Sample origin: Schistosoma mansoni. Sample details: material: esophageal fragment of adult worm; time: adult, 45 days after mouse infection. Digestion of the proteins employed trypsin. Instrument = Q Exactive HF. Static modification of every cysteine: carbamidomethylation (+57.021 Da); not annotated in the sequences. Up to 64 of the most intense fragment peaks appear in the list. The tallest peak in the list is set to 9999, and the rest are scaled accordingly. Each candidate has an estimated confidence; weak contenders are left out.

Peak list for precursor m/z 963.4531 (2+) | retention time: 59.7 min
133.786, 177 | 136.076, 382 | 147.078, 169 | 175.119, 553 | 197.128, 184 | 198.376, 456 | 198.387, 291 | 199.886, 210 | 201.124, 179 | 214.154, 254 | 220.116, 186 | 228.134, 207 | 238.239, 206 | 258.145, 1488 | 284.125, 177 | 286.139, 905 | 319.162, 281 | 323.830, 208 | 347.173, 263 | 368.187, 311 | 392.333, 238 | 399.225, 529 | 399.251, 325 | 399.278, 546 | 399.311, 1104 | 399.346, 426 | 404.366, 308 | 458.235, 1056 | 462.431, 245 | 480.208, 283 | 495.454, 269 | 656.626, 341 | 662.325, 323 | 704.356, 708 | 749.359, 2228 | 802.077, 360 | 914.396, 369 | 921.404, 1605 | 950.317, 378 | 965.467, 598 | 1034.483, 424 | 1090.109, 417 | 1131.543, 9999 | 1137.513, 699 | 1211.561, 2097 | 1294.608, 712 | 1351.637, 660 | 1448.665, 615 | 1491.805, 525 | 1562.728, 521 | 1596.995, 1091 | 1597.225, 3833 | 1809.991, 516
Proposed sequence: YSIGGPGYPIGDSGFPGER
Confidence: 0.99
Other contenders: n/a
Modified residues: none
Theoretical neutral mass: 1924.8955 Da
Explained intensity: 53%
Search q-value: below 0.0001
Source protein: Annexin (G4VI63)
Organism: Schistosoma mansoni
Peak identities:
ion	m/z
imm. Y	136.076
y1	175.119
internal SI	201.124
internal IGG	228.134
internal SIG	258.145
internal PGE	284.125
internal IGD	286.139
y4	458.235
y6	662.325
y7	749.359
y9	921.404
y10	1034.483
y11	1131.543
y12	1294.608
y13	1351.637
y14	1448.665
y16	1562.728